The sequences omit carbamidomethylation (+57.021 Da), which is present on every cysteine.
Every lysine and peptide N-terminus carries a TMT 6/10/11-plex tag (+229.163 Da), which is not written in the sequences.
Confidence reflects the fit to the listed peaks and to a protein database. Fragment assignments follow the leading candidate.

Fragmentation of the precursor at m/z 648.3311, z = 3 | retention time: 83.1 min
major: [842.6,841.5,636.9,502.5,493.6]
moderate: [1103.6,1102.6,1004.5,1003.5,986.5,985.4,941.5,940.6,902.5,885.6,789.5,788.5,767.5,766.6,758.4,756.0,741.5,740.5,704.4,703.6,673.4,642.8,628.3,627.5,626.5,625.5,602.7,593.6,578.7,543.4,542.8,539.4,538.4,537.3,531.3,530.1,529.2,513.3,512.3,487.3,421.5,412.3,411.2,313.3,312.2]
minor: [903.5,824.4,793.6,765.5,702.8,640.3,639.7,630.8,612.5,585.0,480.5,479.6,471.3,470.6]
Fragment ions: y2 +HR (312.2), y3 +V (411.2), y4 +T (512.3), y5 +L (625.5), y6 +D (740.5), y7 +T (841.5), y7²⁺ (421.5), y8 +V (940.6), y8²⁺ (470.6), y10²⁺ +NT (578.7), y13²⁺ +EWD (793.6), b2 +QE (487.3), b3 +W (673.4), b4 +D (788.5), b5 +N (902.5), b6 +T (1003.5), b6²⁺ (502.5), b7 +V (1102.6), y7-NH3 (824.4), b6-NH3 (986.5), b7-H2O²⁺ (542.8), b4 iso1 (789.5), b5 iso1 (903.5)
Putative peptide: QEWDNTVTDLTVHR (confidence 99%)
Elemental formula: C81[13C]4H132N23[15N]O28
Precursor mass error: -1.7 ppm
Matched intensity: 39%
Bonds covered: 12 of 13
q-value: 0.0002
Source protein: Spindle and centriole-associated protein 1 (SPICE1, Q8N0Z3)
Position in protein: 30-43
Neutral mass: 1941.971 Da
Order not fixed by the main ion series: H13-R14

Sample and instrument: Sample: Homo sapiens. The sample: run type: fraction series; strain: Jurkat; material: cells; health: T-cell acute lymphoblastic leukemia cell line; time: 4 hours; tmt channels: vehicle (DMSO) x3, ALV1 1 µM, ALV2 1 µM; fraction: 15. The protease used was trypsin. Measured on Orbitrap Fusion Lumos (CID). Fragments were measured at unit resolution, so match them within 0.5 m/z.